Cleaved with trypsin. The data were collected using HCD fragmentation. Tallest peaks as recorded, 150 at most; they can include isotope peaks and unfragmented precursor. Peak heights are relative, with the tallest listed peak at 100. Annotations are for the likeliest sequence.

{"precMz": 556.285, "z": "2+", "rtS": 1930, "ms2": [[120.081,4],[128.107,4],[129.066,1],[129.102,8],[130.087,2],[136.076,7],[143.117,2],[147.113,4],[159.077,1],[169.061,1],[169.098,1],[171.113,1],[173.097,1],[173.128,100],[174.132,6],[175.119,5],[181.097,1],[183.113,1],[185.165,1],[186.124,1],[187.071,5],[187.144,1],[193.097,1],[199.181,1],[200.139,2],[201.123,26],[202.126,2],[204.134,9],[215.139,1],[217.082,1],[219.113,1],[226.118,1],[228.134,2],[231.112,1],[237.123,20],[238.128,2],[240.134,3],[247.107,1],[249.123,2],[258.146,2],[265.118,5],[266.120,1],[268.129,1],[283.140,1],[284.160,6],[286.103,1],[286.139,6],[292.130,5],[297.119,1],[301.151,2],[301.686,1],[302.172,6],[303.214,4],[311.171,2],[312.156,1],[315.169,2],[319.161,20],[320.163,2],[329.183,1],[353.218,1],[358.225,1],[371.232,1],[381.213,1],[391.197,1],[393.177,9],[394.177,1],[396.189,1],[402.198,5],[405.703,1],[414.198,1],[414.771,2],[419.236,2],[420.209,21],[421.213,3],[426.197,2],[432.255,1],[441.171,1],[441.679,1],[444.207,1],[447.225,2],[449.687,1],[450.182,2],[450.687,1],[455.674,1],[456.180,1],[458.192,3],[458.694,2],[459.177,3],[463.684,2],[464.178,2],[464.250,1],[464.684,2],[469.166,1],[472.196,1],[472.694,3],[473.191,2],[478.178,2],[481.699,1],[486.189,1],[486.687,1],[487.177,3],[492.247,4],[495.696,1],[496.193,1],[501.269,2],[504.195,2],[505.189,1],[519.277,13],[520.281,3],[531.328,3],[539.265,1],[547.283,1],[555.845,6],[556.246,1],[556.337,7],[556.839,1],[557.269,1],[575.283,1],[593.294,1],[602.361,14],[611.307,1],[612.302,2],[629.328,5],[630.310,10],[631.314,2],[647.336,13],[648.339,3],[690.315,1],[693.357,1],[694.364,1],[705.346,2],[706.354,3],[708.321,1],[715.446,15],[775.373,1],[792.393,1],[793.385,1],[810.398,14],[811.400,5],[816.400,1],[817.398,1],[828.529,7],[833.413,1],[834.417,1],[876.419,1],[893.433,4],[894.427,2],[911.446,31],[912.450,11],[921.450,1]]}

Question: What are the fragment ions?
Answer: 129.102 = y1-H2O; 130.087 = y1-NH3; 136.076 = Y immonium; 147.113 = y1; 173.128 = a2; 174.132 = a2 isotope; 183.113 = b2-H2O; 186.124 = y2-H2O; 187.144 = internal IT-CO; 200.139 = internal QV-CO; 201.123 = b2; 202.126 = b2 isotope; 204.134 = y2; 215.139 = internal IT; 217.082 = internal TN(deam); 228.134 = internal QV; 237.123 = internal TY-CO; 238.128 = internal TY-CO isotope; 247.107 = internal TY-H2O; 265.118 = internal TY; 266.120 = internal TY isotope; 284.160 = b3-H2O; 292.130 = internal YQ; 301.151 = y3-H2O; 302.172 = b3; 311.171 = internal QVT-H2O; 315.169 = y6-H2O^2; 319.161 = y3; 320.163 = y3 isotope; 329.183 = internal QVT; 391.197 = internal YQV; 393.177 = internal TYQ; 394.177 = internal TYQ isotope; 402.198 = y4-H2O; 405.703 = y7^2; 420.209 = y4; 421.213 = y4 isotope; 444.207 = internal QVTN(deam); 447.225 = b4-H2O; 492.247 = internal TYQV; 501.269 = y5-H2O; 519.277 = y5; 520.281 = y5 isotope; 547.283 = parent-H2O^2; 575.283 = b5-H2O; 593.294 = b5; 629.328 = y6-H2O; 630.310 = y6-NH3; 631.314 = y6-NH3 isotope; 647.336 = y6; 648.339 = y6 isotope; 792.393 = y7-H2O; 810.398 = y7; 811.400 = y7 isotope; 893.433 = y8-H2O; 911.446 = y8; 912.450 = y8 isotope

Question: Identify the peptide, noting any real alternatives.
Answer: SITYQVTN(deam)GK
Probability: 99%

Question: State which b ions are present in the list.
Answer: b2, b3 and b5.

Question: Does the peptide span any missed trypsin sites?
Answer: No missed cleavages.

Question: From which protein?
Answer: Cytochrome c6 (petJ, A0A6B7IJN1, Scytosiphon promiscuus), residues 70 to 79.

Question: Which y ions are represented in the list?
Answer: y1, y2, y3, y4, y5, y6, y7 and y8.